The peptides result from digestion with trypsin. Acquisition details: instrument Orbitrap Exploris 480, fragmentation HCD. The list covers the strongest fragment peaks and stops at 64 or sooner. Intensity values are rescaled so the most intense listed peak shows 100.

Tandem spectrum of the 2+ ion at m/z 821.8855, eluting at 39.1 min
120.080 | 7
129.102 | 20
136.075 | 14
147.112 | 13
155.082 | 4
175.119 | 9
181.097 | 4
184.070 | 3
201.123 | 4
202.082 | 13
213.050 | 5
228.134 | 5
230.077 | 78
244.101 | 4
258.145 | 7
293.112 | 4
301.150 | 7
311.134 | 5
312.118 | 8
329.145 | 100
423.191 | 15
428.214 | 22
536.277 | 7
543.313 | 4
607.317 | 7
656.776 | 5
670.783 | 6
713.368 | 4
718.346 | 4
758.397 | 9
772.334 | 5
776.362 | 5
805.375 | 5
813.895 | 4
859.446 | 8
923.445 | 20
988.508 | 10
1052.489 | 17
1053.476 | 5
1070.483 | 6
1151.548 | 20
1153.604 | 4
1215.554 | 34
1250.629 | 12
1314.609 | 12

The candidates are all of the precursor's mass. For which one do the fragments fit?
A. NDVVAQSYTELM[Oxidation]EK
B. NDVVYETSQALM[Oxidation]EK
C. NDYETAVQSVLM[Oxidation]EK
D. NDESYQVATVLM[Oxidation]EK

Result: B, NDVVYETSQALM[Oxidation]EK.

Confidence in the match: 99%
Peaks accounted for: 147.112 [y1 +K], 423.191 [y3 +M[Oxidation]E], 536.277 [y4 +L], 607.317 [y5 +A], 923.445 [y8 +TSQ], 1052.489 [y9 +E], 1215.554 [y10 +Y], 230.077 [b2 +ND], 329.145 [b3 +V], 428.214 [b4 +V], 129.102 [y1-H2O], 258.145 [y2-H2O], 543.313 [y5-CH4SO], 718.346 [y6-NH3], 805.375 [y7-NH3], 859.446 [y8-CH4SO], 1250.629 [y11-CH4SO], 213.050 [b2-NH3], 311.134 [b3-H2O], 312.118 [b3-NH3], 202.082 [a2], 301.150 [a3], 293.112 [YE internal], 136.075 [imm. Y]